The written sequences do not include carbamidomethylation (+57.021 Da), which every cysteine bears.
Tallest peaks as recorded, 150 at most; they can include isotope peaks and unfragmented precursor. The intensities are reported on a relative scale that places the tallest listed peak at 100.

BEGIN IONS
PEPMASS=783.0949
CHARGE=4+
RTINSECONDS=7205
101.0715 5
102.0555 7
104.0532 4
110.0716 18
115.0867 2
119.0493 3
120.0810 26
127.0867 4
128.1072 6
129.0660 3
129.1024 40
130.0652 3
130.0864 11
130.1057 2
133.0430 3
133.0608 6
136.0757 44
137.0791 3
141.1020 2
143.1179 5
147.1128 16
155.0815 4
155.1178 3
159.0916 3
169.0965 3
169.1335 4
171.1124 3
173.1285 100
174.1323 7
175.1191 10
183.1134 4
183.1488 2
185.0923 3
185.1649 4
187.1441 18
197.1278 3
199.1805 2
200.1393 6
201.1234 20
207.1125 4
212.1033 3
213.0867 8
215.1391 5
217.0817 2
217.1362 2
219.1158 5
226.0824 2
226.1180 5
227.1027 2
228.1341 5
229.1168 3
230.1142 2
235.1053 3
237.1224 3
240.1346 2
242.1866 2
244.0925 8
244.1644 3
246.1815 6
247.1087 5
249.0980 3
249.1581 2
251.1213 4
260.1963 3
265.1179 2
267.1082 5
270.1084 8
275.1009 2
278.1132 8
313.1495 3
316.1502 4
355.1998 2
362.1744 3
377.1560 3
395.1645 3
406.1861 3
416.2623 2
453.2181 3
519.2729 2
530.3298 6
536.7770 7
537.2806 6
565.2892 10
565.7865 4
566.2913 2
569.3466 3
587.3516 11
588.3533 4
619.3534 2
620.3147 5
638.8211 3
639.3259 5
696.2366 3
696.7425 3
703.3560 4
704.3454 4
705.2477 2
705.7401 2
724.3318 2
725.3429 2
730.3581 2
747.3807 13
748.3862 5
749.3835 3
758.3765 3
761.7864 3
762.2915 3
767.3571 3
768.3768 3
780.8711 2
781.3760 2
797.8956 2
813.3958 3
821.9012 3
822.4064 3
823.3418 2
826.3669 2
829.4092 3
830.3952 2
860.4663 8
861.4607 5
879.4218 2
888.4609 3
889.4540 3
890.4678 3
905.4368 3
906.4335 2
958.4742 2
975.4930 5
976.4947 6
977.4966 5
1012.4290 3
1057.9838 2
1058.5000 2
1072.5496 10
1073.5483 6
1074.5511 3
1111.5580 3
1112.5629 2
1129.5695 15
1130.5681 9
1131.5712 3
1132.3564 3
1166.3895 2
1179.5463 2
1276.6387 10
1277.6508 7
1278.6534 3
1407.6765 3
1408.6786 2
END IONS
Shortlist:
#1 SLDQTDM[+15.9949]HGDSEYNIMFGPDICGPGTKK (90%)
Modified residues: oxidation on M7
Elemental formula: C131H201N35O48S3
Theoretical neutral mass: 3128.3525 Da
Bonds covered: 12 of 27
Source protein: Calreticulin (CALR, P27797)
Organism: Homo sapiens
Observed mass: 3128.350 Da
Fragment annotation:
| m/z | ion |
|---|---|
| 101.0715 | immonium Q |
| 102.0555 | immonium E |
| 104.0532 | immonium M |
| 110.0716 | immonium H |
| 120.0810 | immonium F |
| 127.0867 | int(GP-CO) |
| 129.1024 | y1-H2O |
| 130.0864 | y1-NH3 |
| 130.1057 | y1-H2O isotope |
| 133.0430 | immonium C(cam) |
| 136.0757 | immonium Y |
| 137.0791 | immonium Y isotope |
| 147.1128 | y1 |
| 155.0815 | int(GP) |
| 173.1285 | a2 |
| 174.1323 | a2 isotope |
| 183.1134 | b2-H2O |
| 185.0923 | int(PD-CO) |
| 200.1393 | int(NI-CO) |
| 201.1234 | b2 |
| 212.1033 | int(GPG) |
| 213.0867 | int(PD) |
| 217.0817 | int(TD) |
| 228.1341 | int(NI) |
| 229.1168 | int(LD) |
| 230.1142 | int(QT) |
| 244.0925 | int(DQ) |
| 270.1084 | int(GPD) |
| 278.1132 | int(YN) |
| 313.1495 | int(GPGT) |
| 316.1502 | b3 |
| 530.3298 | y5 |
| 536.7770 | y10 2+ |
| 537.2806 | y10 2+ isotope |
| 565.2892 | y11 2+ |
| 565.7865 | y11 2+ isotope |
| 566.2913 | y11 2+ 2nd isotope |
| 569.3466 | y6-H2O |
| 587.3516 | y6 |
| 588.3533 | y6 isotope |
| 638.8211 | y12 2+ |
| 704.3454 | y13 2+ |
| 730.3581 | y7-NH3 |
| 747.3807 | y7 |
| 748.3862 | y7 isotope |
| 749.3835 | y7 2nd isotope |
| 860.4663 | y8 |
| 958.4742 | y9-NH3 |
| 975.4930 | y9 |
| 976.4947 | y9 isotope |
| 977.4966 | y9 2nd isotope |
| 1072.5496 | y10 |
| 1073.5483 | y10 isotope |
| 1074.5511 | y10 2nd isotope |
| 1111.5580 | y11-H2O |
| 1112.5629 | y11-H2O isotope |
| 1129.5695 | y11 |
| 1130.5681 | y11 isotope |
| 1131.5712 | y11 2nd isotope |
| 1276.6387 | y12 |
| 1277.6508 | y12 isotope |
| 1278.6534 | y12 2nd isotope |
| 1407.6765 | y13 |
| 1408.6786 | y13 isotope |

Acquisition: This one is from Homo sapiens. Cells fractionated into secreted, cytoplasmic and nuclear fractions; proteins digested for bottom-up data-dependent LC-MS/MS on a Q Exactive Orbitrap; MaxQuant label-free quantification. The sample: material: primary fibroblasts; treatment: untreated control; extract: cytoplasmic fraction; method: LC-MS/MS data-dependent, Q Exactive, label-free. Frag. method: HCD.